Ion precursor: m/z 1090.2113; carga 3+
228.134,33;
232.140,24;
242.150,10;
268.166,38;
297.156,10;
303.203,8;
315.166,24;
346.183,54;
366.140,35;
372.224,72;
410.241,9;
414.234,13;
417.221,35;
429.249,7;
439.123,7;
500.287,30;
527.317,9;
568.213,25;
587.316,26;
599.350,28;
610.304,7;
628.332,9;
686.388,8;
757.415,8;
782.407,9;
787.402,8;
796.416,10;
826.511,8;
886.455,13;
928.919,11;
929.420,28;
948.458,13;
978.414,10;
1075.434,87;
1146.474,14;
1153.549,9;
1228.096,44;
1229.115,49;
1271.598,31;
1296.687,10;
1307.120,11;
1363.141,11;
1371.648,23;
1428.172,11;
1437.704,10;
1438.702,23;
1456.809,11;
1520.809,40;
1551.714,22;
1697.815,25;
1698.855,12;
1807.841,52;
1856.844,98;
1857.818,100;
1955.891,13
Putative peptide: VSVQLEASPAFLAVPVEKEQAPHC(+57.02)IC(+47.98)ANGR, probability 40%
Neutral mass: 3267.612 Da
Annotated peaks: int(VQ) at 228.134 | y2+ at 232.140 | int(QL) at 242.150 | b3-H2O+ at 268.166 | int(QAP) at 297.156 | int(SVQ) at 315.166 | y3+ at 346.183 | b4+ at 414.234 | y4+ at 417.221 | int(PAFL) at 429.249 | int(PAFLA) at 500.287 | b5+ at 527.317 | y5+ at 568.213 | int(PAFLAV) at 599.350 | b8-H2O+ at 796.416 | y16++ at 928.919 | y9+ at 1075.434 | y10+ at 1146.474 | y22++ at 1228.096 | y23++ at 1271.598 | b13-NH3+ at 1296.687 | y24++ at 1307.120 | y25-NH3++ at 1363.141 | y25++ at 1371.648 | y26++ at 1428.172 | y16+ at 1856.844 | y17+ at 1955.891

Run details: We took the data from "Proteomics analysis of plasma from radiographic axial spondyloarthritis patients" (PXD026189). The specimen is from Homo sapiens. Sample details: material: depleted plasma; treatment: adalimumab; clinical group: axial spondyloarthritis, responder. enzyme=trypsin. What were the spectra measured on? Q Exactive HF.